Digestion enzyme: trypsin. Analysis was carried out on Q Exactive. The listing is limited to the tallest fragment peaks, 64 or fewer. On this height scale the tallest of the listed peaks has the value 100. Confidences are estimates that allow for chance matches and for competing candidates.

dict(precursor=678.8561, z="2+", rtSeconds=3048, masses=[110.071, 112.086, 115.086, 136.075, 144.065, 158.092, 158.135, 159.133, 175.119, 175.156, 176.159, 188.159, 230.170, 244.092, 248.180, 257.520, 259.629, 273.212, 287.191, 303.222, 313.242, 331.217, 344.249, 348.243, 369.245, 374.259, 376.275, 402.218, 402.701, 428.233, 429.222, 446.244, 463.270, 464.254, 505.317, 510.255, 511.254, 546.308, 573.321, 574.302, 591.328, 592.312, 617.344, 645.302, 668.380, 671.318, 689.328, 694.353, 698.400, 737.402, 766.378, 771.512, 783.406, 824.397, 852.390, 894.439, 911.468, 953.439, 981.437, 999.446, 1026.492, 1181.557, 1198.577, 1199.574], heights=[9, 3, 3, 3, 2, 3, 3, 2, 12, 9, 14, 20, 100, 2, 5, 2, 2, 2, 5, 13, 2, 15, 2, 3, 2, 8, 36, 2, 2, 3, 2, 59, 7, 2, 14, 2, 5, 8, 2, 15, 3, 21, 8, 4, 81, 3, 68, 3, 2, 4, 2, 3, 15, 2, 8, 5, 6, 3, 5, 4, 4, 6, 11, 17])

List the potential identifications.
1) (tmt)-TDQN(deam)YEK(tmt), almost certain, 99%

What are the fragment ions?
* 376.275 = y1
* 505.317 = y2
* 668.380 = y3
* 783.406 = y4
* 911.468 = y5
* 1026.492 = y6
* 331.217 = b1
* 446.244 = b2
* 574.302 = b3
* 689.328 = b4
* 852.390 = b5
* 981.437 = b6
* 766.378 = y4-NH3
* 894.439 = y5-NH3
* 428.233 = b2-H2O
* 671.318 = b4-H2O
* 303.222 = a1
* 546.308 = a3
* 824.397 = a5
* 953.439 = a6
* 244.092 = int. DQ
* 136.075 = immonium Y
* 230.170 = whole tag

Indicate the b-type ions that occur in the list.
b1, b2, b3, b4, b5 and b6.

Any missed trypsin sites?
None.

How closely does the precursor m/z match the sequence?
Error +0.1 ppm vs. calculated m/z 678.8560.